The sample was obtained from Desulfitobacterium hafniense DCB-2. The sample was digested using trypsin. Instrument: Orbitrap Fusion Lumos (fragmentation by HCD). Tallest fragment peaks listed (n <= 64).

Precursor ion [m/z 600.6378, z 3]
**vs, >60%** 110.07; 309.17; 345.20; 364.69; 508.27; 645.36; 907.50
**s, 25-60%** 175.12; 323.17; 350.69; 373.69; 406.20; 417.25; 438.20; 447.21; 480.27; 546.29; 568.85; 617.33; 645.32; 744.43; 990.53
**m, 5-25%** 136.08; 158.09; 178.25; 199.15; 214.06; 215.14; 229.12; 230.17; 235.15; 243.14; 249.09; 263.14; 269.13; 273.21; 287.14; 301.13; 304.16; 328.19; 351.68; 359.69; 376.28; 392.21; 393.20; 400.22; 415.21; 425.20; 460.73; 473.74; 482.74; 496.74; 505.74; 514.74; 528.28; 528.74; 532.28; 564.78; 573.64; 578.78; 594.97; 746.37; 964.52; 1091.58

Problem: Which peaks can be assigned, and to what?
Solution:
175.12	y1
304.16	y2
417.25	y3
546.29	y4
645.36	y5
744.43	y6
907.50	y7
345.20	b1
508.27	b2
645.32	b3
323.17	b3++
746.37	b4
373.69	b4++
447.21	b5++
528.74	b6++
158.09	y1-NH3
287.14	y2-NH3
400.22	y3-NH3
528.28	y4-H2O
990.53	y8-CH4SO
1091.58	y9-CH4SO
364.69	b4-H2O++
438.20	b5-H2O++
480.27	a2
617.33	a3
199.15	VV internal
215.14	EI-CO internal
229.12	VE internal
235.15	YV-CO internal
243.14	EI internal
249.09	TM[Oxidation] internal
263.14	YV internal
301.13	YH internal
328.19	VVE internal
110.07	imm. H
136.08	imm. Y
230.17	intact tag

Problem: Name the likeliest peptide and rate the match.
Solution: [TMT6plex]-DYHTM[Oxidation]YVVEIER (very strong)

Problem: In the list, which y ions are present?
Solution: y1, y2, y3, y4, y5, y6 and y7.